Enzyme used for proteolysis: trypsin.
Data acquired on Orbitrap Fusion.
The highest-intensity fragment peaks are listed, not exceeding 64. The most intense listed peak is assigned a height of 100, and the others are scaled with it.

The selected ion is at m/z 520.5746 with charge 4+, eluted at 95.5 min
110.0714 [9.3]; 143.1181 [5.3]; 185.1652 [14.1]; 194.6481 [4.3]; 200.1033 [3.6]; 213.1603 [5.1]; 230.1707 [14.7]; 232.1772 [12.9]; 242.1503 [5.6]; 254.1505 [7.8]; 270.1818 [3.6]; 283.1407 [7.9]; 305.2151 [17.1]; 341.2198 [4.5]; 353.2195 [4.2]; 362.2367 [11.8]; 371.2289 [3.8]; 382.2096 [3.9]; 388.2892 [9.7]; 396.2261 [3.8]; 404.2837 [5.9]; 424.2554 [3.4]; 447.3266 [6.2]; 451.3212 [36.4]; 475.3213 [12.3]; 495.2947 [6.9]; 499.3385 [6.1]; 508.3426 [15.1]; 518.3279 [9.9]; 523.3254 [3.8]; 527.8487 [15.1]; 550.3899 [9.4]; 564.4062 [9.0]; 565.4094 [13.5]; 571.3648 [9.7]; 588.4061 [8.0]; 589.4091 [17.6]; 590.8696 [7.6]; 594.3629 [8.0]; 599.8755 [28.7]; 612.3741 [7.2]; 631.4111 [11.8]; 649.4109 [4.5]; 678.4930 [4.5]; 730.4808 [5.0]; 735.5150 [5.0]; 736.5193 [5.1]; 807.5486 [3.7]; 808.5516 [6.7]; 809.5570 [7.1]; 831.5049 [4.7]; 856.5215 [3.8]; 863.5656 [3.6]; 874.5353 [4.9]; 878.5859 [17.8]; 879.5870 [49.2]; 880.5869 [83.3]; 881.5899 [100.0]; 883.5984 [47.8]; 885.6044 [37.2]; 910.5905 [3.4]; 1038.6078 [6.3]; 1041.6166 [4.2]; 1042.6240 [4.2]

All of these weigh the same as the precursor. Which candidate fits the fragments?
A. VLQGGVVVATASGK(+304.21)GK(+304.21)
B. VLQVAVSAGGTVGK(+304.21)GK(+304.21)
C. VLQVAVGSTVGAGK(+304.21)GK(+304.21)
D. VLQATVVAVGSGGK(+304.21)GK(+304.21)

D, VLQATVVAVGSGGK(+304.21)GK(+304.21). Count the b and y ions that match: 6 for A, 5 for B, 5 for C and 10 for D.

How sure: 0.99
Marked peaks:
  185.1652 a2
  213.1603 b2
  270.1818 int VVA
  305.2151 intact tag
  341.2198 b3
  371.2289 int ATVV
  451.3212 y1
  495.2947 b5-18
  499.3385 y4^2+
  508.3426 y2
  527.8487 y5^2+
  571.3648 y6^2+
  590.8696 y7-18^2+
  594.3629 b6-18
  599.8755 y7^2+
  612.3741 b6
  649.4109 y8^2+